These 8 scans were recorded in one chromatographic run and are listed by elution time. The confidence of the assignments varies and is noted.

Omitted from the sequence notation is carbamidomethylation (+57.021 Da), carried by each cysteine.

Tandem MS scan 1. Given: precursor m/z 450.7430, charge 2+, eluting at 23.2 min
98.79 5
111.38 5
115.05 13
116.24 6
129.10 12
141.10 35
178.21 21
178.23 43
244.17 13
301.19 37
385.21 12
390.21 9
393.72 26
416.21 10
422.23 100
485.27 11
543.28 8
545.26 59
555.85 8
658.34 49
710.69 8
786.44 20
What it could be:
1) K(gg)LEDGPK (99%)
Explained intensity: 37%; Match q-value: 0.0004
Ions assigned: y1-18 (129.10); y2 (244.17); y3 (301.19); y4 (416.21); b3 (485.27); y5 (545.26); y6 (658.34)

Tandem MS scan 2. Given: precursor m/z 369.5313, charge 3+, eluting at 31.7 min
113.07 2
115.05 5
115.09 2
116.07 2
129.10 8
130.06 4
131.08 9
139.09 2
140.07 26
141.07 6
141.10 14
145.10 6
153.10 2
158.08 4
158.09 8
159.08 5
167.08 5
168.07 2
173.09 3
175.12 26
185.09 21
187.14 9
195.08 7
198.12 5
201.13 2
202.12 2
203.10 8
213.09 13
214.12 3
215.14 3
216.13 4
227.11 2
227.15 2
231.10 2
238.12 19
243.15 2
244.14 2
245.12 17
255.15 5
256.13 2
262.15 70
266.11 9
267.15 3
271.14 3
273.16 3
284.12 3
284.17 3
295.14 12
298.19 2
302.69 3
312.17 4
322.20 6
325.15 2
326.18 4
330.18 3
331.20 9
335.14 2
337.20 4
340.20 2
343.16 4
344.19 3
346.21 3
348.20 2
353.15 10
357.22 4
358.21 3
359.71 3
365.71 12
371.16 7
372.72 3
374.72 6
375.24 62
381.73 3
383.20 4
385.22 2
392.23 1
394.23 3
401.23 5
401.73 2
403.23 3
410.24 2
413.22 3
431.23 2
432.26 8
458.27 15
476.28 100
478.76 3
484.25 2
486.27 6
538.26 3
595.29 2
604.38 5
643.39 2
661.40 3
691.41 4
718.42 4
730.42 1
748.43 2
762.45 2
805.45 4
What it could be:
1) ETASK(gg)TLSR (99%)
Explained intensity: 57%; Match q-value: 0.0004; From protein: E3 ubiquitin-protein ligase RNF213 (RNF213, Q63HN8)
Ions assigned: int AS-28 (131.08); int AS-18 (141.07); int TA-28 (145.10); y1-17 (158.09); int AS (159.08); int TA (173.09); y1 (175.12); int TL-28 (187.14); a2 (203.10); b2-18 (213.09); int TL (215.14); b2 (231.10); y2-18 (244.14); y2-17 (245.12); y2 (262.15); b3-18 (284.12); int SK(gg)-18 (312.17); int K(gg)T-18 (326.18); int SK(gg) (330.18); int K(gg)T (344.19); y3-18 (357.22); y3-17 (358.21); y5^2 (359.71); b4-18 (371.16); y3 (375.24); y6-18^2 (394.23); y6^2 (403.23); int SK(gg)T-18 (413.22); int SK(gg)T (431.23); y4-18 (458.27); y4 (476.28); y5 (718.42); y6 (805.45)

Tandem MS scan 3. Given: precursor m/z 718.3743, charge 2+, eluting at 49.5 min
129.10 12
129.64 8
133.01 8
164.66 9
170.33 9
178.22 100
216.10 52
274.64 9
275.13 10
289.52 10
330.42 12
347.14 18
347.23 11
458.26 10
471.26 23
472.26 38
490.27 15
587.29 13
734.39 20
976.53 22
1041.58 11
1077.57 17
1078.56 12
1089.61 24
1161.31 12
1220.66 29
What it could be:
1) SQMLK(gg)QMQLSK (99%)
Explained intensity: 39%; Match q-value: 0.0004; From protein: Solute carrier family 12 member 7 (SLC12A7, Q9Y666)
Ions assigned: y1-18 (129.10); b2 (216.10); b3 (347.14); y3 (347.23); y4-17 (458.26); y6 (734.39); y7 (976.53); y8 (1089.61); y9 (1220.66)

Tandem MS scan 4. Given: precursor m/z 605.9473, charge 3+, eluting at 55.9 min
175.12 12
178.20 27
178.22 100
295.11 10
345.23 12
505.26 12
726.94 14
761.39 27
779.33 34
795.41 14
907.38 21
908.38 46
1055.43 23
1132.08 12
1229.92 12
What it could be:
1) K(gg)YLNQFENCCGLR (99%)
Explained intensity: 44%; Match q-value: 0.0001; From protein: Inhibitor of nuclear factor kappa-B kinase subunit beta (IKBKB, O14920)
Ions assigned: y1 (175.12); y3 (345.23); y4 (505.26); b5 (761.39); y6 (779.33); y7 (908.38); y8 (1055.43)

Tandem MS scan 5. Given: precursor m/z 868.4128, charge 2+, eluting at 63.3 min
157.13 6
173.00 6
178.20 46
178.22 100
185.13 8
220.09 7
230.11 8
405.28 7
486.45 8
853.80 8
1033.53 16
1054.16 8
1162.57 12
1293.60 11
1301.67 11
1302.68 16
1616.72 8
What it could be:
1) ALEEMESK(gg)EWLEK (80%)
2) ALEEMESKEWLEK(gg) (10%)
The fragments leave the site open.
From protein: E3 ubiquitin-protein ligase RNF14 (RNF14, Q9UBS8)
Ions assigned (first sequence): a2 (157.13); b2 (185.13); y7 (1033.53); y8 (1162.57); y9 (1293.60)

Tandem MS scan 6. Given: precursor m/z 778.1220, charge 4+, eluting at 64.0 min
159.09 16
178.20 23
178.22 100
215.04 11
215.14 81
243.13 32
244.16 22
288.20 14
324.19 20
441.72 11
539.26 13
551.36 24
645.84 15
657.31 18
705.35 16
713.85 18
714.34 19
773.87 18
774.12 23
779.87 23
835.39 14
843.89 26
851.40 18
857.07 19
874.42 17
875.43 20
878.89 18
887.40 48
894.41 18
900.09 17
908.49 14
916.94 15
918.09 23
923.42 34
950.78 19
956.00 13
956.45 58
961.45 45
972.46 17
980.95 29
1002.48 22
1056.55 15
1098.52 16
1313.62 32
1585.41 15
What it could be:
1) EIVAQHTK(gg)EWSEMINTHSAEEQEIR (90%)
Explained intensity: 53%; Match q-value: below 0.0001; From protein: 1-phosphatidylinositol 4,5-bisphosphate phosphodiesterase beta-4 (PLCB4, Q15147)
Ions assigned: imm. W (159.09); a2 (215.14); b2 (243.13); y2 (288.20); b3-18 (324.19); y11^2 (657.31); y12-17^2 (705.35); y12^2 (713.85); prec-17^4 (773.87); prec-17^4+i (774.12); y14-17^2 (835.39); y14^2 (843.89); y20^3 (857.07); y7 (874.42); y15-17^2 (878.89); y15^2 (887.40); y22^3 (923.42); y23^3 (956.45); y8 (961.45); y9 (1098.52); y11 (1313.62)

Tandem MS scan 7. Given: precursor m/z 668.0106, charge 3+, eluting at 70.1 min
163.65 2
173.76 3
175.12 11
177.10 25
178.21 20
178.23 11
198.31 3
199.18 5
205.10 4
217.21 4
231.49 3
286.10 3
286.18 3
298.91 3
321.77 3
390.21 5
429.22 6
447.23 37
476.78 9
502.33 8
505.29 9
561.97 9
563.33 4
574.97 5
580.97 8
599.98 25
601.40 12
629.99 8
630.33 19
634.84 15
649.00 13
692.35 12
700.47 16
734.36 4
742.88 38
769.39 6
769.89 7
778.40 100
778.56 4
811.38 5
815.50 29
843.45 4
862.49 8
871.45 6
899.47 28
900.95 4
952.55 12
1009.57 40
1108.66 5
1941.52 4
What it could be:
1) GFK(gg)ATDCVGHDVVTLLR (99%)
Explained intensity: 75%; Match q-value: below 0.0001; From protein: Hexokinase-1 (HK1, P19367)
Ions assigned: y1 (175.12); a2 (177.10); b2 (205.10); int FK(gg) (390.21); b3-18 (429.22); b3 (447.23); y8^2 (476.78); y4 (502.33); y9^2 (505.29); y15^3 (599.98); y5 (601.40); y11^2 (634.84); y16^3 (649.00); y12^2 (692.35); y6 (700.47); y13^2 (742.88); y14-18^2 (769.39); y14-17^2 (769.89); y14^2 (778.40); y7 (815.50); y15^2 (899.47); y8 (952.55); y9 (1009.57)

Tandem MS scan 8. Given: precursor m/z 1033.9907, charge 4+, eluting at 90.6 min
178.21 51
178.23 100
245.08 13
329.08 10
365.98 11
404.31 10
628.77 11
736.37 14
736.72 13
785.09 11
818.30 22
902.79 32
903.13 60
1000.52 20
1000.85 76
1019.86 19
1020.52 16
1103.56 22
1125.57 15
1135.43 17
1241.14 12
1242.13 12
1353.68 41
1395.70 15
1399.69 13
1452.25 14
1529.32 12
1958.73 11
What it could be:
1) (ac)-MDEQSQGMQGPPVPQFQPQK(gg)ALRPDMGYNTLANFR (60%)
Ions assigned: b7 (818.30); y22^3 (902.79); y22^3+i (903.13); y25^3 (1000.52); y18^2 (1103.56); y20^2 (1241.14); y22^2 (1353.68)

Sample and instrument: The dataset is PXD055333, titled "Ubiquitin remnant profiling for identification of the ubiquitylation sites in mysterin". Species of origin: Homo sapiens. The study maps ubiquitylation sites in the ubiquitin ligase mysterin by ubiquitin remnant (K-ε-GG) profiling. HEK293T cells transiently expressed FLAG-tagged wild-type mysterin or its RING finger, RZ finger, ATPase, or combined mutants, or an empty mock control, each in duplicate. Conditions of this sample: strain: HEK293T; material: cells; genotype: mysterin RZ finger mutant (H4509A) overexpression; extract: K-ε-GG ubiquitin remnant peptide enrichment. Proteins were proteolysed with trypsin. Note that the data were acquired on Orbitrap Fusion Lumos with HCD fragmentation.